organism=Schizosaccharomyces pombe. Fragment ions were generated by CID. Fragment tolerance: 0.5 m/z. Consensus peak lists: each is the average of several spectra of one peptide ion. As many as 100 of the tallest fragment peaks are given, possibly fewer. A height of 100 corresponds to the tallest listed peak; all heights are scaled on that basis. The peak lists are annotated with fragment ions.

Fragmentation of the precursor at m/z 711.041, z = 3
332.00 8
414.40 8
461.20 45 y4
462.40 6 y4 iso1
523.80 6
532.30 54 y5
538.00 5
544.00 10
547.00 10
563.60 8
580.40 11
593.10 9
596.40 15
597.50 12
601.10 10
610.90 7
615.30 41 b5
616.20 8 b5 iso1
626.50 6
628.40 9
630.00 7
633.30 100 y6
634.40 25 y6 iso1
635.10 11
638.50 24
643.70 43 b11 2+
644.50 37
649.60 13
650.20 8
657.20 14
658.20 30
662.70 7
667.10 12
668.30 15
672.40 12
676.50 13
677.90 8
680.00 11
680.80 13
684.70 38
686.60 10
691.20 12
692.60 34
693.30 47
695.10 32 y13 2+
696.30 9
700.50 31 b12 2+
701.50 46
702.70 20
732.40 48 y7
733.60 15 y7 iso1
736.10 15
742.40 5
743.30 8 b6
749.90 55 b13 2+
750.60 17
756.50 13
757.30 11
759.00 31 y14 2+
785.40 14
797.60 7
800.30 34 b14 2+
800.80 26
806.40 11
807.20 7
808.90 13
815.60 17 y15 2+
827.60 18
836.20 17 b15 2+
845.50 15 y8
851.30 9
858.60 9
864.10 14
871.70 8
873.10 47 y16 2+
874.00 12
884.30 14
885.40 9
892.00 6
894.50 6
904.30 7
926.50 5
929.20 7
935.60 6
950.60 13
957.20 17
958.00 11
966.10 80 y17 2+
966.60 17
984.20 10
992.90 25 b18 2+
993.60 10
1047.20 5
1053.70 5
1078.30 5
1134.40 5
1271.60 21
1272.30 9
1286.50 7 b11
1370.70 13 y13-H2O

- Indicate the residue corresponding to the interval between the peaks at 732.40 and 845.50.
  Difference 113.10, in line with leucine or isoleucine (L/I) (residue mass 113.08).

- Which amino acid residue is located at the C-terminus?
  Lysine, symbol K.

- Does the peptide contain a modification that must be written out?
  Nope.

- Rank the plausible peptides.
  SLWDIKPPGYELVTADQAK
Estimated probability: 99%

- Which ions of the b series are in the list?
  b5, b6, b11, b12, b13, b14, b15 and b18.

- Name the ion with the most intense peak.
  The annotation at m/z 633.30 is y6, which stands for the last 6 residues (TADQAK), charge 1+.

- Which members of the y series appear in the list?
  y4, y5, y6, y7, y8, y13, y14, y15, y16 and y17.

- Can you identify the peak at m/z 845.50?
  It is y8 at m/z 845.50: the last 8 residues (LVTADQAK), charge 1+.